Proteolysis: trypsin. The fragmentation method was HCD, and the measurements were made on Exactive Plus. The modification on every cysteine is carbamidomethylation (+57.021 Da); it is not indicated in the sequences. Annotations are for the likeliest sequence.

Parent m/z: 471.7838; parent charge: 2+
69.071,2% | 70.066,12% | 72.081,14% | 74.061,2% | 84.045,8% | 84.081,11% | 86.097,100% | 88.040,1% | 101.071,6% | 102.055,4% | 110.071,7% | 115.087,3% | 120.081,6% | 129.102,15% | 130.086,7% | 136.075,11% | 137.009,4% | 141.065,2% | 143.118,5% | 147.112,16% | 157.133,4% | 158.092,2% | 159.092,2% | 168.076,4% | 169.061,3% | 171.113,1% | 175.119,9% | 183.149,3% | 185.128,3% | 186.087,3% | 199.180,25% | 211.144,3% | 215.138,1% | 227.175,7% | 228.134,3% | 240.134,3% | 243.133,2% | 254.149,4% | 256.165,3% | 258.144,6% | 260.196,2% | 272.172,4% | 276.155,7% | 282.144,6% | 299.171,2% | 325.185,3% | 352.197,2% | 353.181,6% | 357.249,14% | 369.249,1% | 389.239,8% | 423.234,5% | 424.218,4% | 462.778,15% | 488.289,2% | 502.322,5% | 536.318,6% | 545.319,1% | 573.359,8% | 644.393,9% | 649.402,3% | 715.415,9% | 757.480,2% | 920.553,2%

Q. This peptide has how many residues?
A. Residues: 9.

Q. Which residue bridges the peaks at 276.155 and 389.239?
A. The two peaks differ by 113.084; this matches leucine or isoleucine (L/I), residue mass 113.084.

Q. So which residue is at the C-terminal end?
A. Lysine, symbol K.

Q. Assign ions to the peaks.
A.
- 147.11: y1
- 276.16: y2
- 389.24: y3
- 502.32: y4
- 573.36: y5
- 644.39: y6
- 757.48: y7
- 186.09: b2
- 299.17: b3
- 129.10: y1-H2O
- 130.09: y1-NH3
- 258.14: y2-H2O
- 168.08: b2-H2O
- 169.06: b2-NH3
- 282.14: b3-NH3
- 352.20: b4-H2O
- 353.18: b4-NH3
- 423.23: b5-H2O
- 424.22: b5-NH3
- 536.32: b6-H2O
- 649.40: b7-H2O
- 101.07: a1
- 158.09: a2
- 462.78: prec-H2O 2+
- 143.12: int(GL-CO)
- 157.13: int(LA-CO)
- 171.11: int(GL)
- 185.13: int(LA)
- 199.18: int(IL-CO)
- 215.14: int(LE-CO)
- 227.18: int(IL)
- 243.13: int(LE)
- 256.17: int(LAA)
- 369.25: int(LAAI)
- 84.05: imm E-H2O
- 84.08: imm K-NH3
- 86.10: imm L/I
- 102.06: imm E

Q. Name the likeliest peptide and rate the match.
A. {"QGLAAILEK": "high"}

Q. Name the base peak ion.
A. The m/z 86.097 peak is imm L/I, meaning the immonium ion of leucine or isoleucine.

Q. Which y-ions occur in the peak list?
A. y1, y2, y3, y4, y5, y6 and y7.

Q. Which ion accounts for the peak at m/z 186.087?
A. m/z 186.087 represents b2, namely the first 2 residues (QG), charge 1+.

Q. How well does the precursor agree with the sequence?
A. The calculated value is m/z 471.7846, and the resulting error is -1.6 ppm.